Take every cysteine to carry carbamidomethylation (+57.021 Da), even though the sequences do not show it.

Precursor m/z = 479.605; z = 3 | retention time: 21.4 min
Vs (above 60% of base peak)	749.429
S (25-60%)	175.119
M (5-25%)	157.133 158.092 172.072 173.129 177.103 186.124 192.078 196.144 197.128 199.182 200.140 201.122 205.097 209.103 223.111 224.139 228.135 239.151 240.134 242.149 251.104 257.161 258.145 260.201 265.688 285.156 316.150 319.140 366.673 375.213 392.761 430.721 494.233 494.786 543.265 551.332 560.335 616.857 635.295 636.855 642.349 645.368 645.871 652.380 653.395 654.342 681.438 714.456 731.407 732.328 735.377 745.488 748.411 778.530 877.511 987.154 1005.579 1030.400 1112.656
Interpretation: FGNLQKPTFTKR
Est. probability: 99%
Mods: none; Molecular formula: C66H105N19O17; Calculated mass: 1435.7936 Da; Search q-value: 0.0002
Ion assignments: 158.09 y1-NH3 | 172.07 int. GN | 175.12 y1 | 177.10 a2 | 200.14 int. NL-CO | 205.10 b2 | 228.14 int. NL | 242.15 int. LQ | 257.16 int. QK | 285.16 int. GNL | 319.14 b3 | 375.21 y6²⁺ | 494.79 y8-NH3²⁺ | 551.33 y4 | 616.86 y10²⁺ | 636.86 y11-NH3²⁺ | 645.37 y11²⁺ | 645.87 y11²⁺+i | 652.38 y5 | 731.41 y6-H2O | 749.43 y6 | 877.51 y7 | 1005.58 y8

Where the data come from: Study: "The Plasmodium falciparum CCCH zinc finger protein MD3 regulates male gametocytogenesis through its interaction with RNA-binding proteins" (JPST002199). Recorded for this sample: organism: Plasmodium falciparum. The peptides come from proteins digested with trypsin. The fragmentation method was HCD.